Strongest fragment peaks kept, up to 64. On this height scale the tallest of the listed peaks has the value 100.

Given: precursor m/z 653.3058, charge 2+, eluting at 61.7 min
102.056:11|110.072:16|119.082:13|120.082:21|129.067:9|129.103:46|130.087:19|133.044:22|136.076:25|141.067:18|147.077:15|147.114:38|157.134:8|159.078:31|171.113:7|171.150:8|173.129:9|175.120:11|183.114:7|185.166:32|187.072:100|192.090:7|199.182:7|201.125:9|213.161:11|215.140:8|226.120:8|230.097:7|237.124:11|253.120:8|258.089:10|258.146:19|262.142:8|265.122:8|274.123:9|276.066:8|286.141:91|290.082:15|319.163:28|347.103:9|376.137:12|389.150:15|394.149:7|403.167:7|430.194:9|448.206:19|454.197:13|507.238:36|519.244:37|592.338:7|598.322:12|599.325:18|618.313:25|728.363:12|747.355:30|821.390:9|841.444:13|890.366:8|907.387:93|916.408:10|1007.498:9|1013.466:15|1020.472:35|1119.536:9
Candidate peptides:
1. GEVIC(+57.02)Q(+0.98)VAEGDK [0.99]
Modified residues: carbamidomethylation on C5 and deamidation on Q6
Chemical formula: C53H88N14O22S
Bond coverage: 10 of 11
Protein's organism: Homo sapiens
Observed mass: 1304.597 Da
Assigned peaks: b2 = 187.07, y8 = 907.39, b3 = 286.14, y1-H2O = 129.10, y1 = 147.11, y5 = 519.24, y9 = 1020.47, int(VI-CO) = 185.17, a2 = 159.08, y7 = 747.36, y3 = 319.16, y6 = 618.31, imm(C(cam)) = 133.04, y4 = 448.21, y1-NH3 = 130.09, a3 = 258.15, int(C(+57.02)Q(+0.98)V) = 389.15, int(C(+57.02)Q(+0.98)) = 290.08, y8^2 = 454.20, int(VI) = 213.16, imm(E) = 102.06, y4-H2O = 430.19, int(IC(+57.02)) = 274.12, y10 = 1119.54, y8-NH3 = 890.37, y2 = 262.14, int(IC(+57.02)Q(+0.98)) = 403.17, int(VA) = 171.11

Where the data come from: The sample was taken from Homo sapiens. Sample conditions: method: Q Exactive, LC-MS/MS. The fragmentation method was HCD.